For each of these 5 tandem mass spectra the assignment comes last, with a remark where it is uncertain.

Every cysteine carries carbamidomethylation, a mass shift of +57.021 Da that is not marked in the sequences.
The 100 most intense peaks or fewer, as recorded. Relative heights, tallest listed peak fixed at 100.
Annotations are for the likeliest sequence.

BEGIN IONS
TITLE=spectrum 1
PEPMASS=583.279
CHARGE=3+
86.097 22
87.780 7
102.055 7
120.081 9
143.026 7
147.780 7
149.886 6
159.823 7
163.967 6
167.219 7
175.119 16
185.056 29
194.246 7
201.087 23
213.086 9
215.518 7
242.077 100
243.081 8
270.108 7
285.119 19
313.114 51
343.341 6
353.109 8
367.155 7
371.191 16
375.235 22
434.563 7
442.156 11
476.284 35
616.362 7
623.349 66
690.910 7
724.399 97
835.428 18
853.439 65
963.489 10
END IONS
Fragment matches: no assignments
Likeliest peptide: unassigned
Observed mass: 1746.815 Da

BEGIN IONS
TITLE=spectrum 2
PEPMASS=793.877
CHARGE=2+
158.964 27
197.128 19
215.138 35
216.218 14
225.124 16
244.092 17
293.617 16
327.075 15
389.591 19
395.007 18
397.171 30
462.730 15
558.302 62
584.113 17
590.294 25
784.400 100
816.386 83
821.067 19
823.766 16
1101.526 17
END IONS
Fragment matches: b2 +IT = 215.138; b5 +LDM(ox) = 590.294; b2-H2O = 197.128
Likeliest peptide: ITLDM(ox)GKCFLCGR [50%]
Observed mass: 1585.739 Da

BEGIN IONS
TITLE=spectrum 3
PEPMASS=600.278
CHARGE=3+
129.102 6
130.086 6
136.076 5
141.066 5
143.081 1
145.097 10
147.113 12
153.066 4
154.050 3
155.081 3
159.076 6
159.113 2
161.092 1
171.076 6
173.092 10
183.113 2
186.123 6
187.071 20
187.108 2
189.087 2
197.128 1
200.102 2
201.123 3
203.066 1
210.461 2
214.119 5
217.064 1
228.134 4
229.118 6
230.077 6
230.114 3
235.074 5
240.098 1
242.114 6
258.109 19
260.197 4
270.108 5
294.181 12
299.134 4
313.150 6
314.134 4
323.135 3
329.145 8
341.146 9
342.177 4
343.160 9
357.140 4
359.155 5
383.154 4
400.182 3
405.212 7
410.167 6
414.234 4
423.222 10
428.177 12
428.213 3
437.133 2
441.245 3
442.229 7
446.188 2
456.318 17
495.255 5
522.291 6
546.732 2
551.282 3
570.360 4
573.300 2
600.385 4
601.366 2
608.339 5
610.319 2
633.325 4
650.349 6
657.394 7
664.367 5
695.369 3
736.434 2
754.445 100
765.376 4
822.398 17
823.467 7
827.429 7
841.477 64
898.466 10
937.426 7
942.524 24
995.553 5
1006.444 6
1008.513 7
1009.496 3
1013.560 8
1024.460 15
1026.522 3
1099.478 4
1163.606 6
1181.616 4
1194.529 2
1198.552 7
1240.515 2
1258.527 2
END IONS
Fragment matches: no assignments
Likeliest peptide: not identified
Observed mass: 1797.812 Da

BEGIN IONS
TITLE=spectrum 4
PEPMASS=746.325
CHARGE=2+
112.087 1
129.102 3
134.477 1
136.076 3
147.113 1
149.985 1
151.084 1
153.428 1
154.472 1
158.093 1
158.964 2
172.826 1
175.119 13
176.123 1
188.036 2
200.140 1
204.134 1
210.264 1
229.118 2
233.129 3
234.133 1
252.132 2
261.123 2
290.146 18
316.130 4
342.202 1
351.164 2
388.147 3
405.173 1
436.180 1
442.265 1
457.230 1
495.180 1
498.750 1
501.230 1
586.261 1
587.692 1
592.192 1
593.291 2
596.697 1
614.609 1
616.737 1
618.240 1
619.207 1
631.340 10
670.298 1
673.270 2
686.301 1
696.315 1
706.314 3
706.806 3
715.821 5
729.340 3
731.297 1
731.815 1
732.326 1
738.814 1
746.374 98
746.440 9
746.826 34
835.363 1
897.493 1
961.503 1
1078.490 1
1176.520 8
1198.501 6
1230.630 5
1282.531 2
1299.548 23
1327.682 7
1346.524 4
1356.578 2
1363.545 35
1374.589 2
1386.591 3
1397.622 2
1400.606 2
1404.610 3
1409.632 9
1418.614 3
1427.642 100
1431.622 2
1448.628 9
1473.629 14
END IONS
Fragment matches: no assignments
Likeliest peptide: no confident match
Observed mass: 1490.635 Da

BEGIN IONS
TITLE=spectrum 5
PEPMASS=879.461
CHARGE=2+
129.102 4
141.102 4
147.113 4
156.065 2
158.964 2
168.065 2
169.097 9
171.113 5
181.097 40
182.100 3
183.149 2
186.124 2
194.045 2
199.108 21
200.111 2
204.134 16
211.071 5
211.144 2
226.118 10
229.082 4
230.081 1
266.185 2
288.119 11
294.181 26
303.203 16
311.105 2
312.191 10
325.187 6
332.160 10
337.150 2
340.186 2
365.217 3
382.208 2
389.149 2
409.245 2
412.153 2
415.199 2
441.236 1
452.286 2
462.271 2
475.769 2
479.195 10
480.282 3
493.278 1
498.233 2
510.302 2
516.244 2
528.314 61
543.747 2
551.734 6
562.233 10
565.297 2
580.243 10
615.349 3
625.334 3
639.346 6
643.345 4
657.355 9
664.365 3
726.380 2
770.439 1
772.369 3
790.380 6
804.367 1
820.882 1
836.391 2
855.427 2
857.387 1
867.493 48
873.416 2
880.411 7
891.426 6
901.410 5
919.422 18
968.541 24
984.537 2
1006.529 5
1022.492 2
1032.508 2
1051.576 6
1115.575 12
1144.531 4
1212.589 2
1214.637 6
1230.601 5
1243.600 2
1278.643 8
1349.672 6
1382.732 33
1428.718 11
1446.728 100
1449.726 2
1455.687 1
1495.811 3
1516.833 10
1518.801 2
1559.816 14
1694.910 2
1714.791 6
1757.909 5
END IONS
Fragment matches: no assignments
Likeliest peptide: unknown
Observed mass: 1756.907 Da

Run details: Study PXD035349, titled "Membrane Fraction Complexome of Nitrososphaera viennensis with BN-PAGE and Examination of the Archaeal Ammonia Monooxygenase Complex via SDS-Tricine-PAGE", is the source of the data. Source species: Nitrososphaera viennensis EN76. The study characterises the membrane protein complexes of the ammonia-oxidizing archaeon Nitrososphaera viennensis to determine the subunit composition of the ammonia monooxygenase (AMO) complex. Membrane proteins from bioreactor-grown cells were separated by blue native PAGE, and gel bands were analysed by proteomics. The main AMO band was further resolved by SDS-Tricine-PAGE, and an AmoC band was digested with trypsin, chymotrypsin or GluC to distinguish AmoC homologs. Enzymatic digestion was performed using trypsin. Instrument: Q Exactive HF. Fragment peaks have been charge-reduced to 1+ wherever their charge could be determined.